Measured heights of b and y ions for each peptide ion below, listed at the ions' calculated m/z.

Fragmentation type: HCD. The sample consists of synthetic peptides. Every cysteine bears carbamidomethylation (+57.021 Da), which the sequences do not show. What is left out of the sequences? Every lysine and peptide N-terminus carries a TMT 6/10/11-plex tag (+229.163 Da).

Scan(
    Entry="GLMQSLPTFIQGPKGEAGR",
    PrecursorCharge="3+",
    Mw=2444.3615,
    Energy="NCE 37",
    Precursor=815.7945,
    peakList={175.119: (350, "y1"), 232.140: (70, "y2"), 287.192: (270, "b1"), 303.178: (350, "y3"), 400.276: (440, "b2"), 489.242: (230, "y5"), 500.790: (190, "y8^2"), 531.316: (410, "b3"), 564.820: (170, "y9^2"), 621.362: (220, "y10^2"), 659.375: (490, "b4"), 694.896: (170, "y11^2"), 746.407: (879, "b5"), 793.946: (470, "y13^2"), 850.488: (100, "y14^2"), 859.491: (999, "b6"), 894.004: (140, "y15^2"), 943.552: (210, "y7"), 1000.574: (410, "y8"), 1057.591: (140, "b8"), 1072.103: (100, "b16^2"), 1128.632: (250, "y9"), 1204.660: (120, "b9"), 1241.716: (130, "y10"), 1586.885: (160, "y13")}
)

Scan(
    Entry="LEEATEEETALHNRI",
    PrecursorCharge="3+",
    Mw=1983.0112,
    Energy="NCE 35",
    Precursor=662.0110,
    peakList={270.156: (330, "y4^2"), 288.203: (70, "y2"), 326.698: (140, "y5^2"), 343.254: (210, "b1"), 362.217: (160, "y6^2"), 402.246: (430, "y3"), 412.741: (250, "y7^2"), 472.297: (190, "b2"), 539.305: (999, "y4"), 601.339: (470, "b3"), 652.389: (789, "y5"), 672.377: (799, "b4"), 723.426: (639, "y6"), 773.424: (619, "b5"), 824.474: (739, "y7"), 902.467: (639, "b6"), 953.516: (250, "y8"), 1031.509: (310, "b7"), 1082.559: (240, "y9"), 1160.552: (100, "b8")}
)

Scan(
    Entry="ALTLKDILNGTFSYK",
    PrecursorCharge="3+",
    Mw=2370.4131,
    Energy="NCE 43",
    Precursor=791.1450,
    peakList={301.207: (330, "b1"), 376.276: (460, "y1"), 414.291: (220, "b2"), 493.344: (70, "b5^2"), 515.339: (230, "b3"), 539.339: (170, "y2"), 550.858: (999, "b6^2"), 607.400: (150, "b7^2"), 626.371: (210, "y3"), 628.423: (90, "b4"), 663.942: (80, "b8^2"), 720.963: (70, "b9^2"), 749.474: (40, "b10^2"), 773.440: (130, "y4"), 799.998: (30, "b11^2"), 873.532: (30, "b12^2"), 874.487: (50, "y5"), 931.509: (100, "y6"), 1045.552: (70, "y7"), 1100.708: (70, "b6"), 1158.636: (40, "y8"), 1213.792: (20, "b7"), 1271.720: (30, "y9"), 1386.747: (20, "y10")}
)

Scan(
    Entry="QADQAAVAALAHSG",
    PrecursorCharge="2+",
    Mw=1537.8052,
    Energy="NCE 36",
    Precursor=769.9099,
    peakList={163.071: (10, "y2"), 300.130: (769, "y3"), 358.229: (190, "b1"), 371.167: (200, "y4"), 398.719: (10, "y9^2"), 429.266: (100, "b2"), 484.251: (80, "y5"), 544.293: (460, "b3"), 555.289: (40, "y6"), 626.326: (40, "y7"), 672.351: (250, "b4"), 688.878: (40, "b12^2"), 725.394: (20, "y8"), 732.394: (80, "b13^2"), 743.389: (420, "b5"), 796.431: (20, "y9"), 814.426: (999, "b6"), 913.494: (519, "b7"), 984.531: (500, "b8"), 1055.568: (609, "b9"), 1168.652: (310, "b10"), 1239.689: (280, "b11")}
)

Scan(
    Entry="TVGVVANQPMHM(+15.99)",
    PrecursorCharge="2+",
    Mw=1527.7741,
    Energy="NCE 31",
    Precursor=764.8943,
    peakList={166.053: (719, "y1"), 303.112: (819, "y2"), 331.218: (240, "b1"), 430.286: (240, "b2"), 434.153: (50, "y3"), 487.308: (180, "b3"), 531.205: (699, "y4"), 586.376: (529, "b4"), 682.371: (519, "b11^2"), 685.445: (689, "b5"), 756.482: (300, "b6"), 773.307: (30, "y6"), 844.344: (50, "y7"), 870.525: (500, "b7"), 943.412: (30, "y8"), 998.583: (999, "b8"), 1095.636: (60, "b9"), 1226.677: (320, "b10")}
)

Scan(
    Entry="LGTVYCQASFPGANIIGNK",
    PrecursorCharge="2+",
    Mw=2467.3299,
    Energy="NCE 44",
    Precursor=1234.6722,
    peakList={343.254: (400, "b1"), 376.276: (310, "y1"), 400.276: (460, "b2"), 490.319: (160, "y2"), 501.323: (999, "b3"), 547.340: (460, "y3"), 600.392: (579, "b4"), 660.424: (260, "y4"), 763.455: (380, "b5"), 773.508: (50, "y5"), 887.551: (40, "y6"), 923.486: (230, "b6"), 958.588: (30, "y7"), 1015.610: (30, "y8"), 1051.544: (270, "b7"), 1112.662: (120, "y9"), 1122.582: (210, "b8"), 1209.614: (110, "b9"), 1356.682: (40, "b10")}
)

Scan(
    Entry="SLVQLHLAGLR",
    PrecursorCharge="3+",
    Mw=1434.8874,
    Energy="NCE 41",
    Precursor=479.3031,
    peakList={175.119: (410, "y1"), 265.176: (20, "y5^2"), 288.203: (30, "y2"), 317.202: (190, "b1"), 333.706: (60, "y6^2"), 345.224: (60, "y3"), 416.262: (370, "y4"), 430.286: (519, "b2"), 454.282: (20, "b6^2"), 529.346: (999, "y5"), 657.413: (599, "b4"), 666.405: (180, "y6"), 770.497: (160, "b5"), 779.489: (70, "y7"), 907.556: (40, "b6")}
)

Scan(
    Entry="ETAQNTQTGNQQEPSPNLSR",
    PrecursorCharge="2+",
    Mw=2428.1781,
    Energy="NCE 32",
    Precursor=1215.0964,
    peakList={175.119: (133, "y1"), 262.151: (133, "y2"), 359.213: (266, "b1"), 460.260: (200, "b2"), 531.298: (200, "b3"), 586.331: (266, "y5"), 659.356: (266, "b4"), 770.416: (999, "y7"), 773.399: (200, "b5"), 874.447: (133, "b6"), 899.458: (200, "y8"), 1002.505: (200, "b7"), 1027.517: (67, "y9"), 1103.553: (133, "b8"), 1326.640: (133, "y12"), 1427.687: (67, "y13"), 1659.777: (133, "b13")}
)

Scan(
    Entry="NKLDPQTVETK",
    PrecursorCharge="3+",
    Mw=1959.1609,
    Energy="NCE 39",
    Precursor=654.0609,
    peakList={344.213: (10, "b1"), 351.239: (40, "b2^2"), 376.276: (50, "y1"), 407.781: (30, "b3^2"), 465.295: (999, "b4^2"), 477.323: (80, "y2"), 513.821: (10, "b5^2"), 577.850: (60, "b6^2"), 606.366: (120, "y3"), 628.374: (30, "b7^2"), 705.434: (50, "y4"), 742.430: (10, "b9^2"), 806.482: (60, "y5"), 929.582: (50, "b4"), 1031.593: (150, "y7")}
)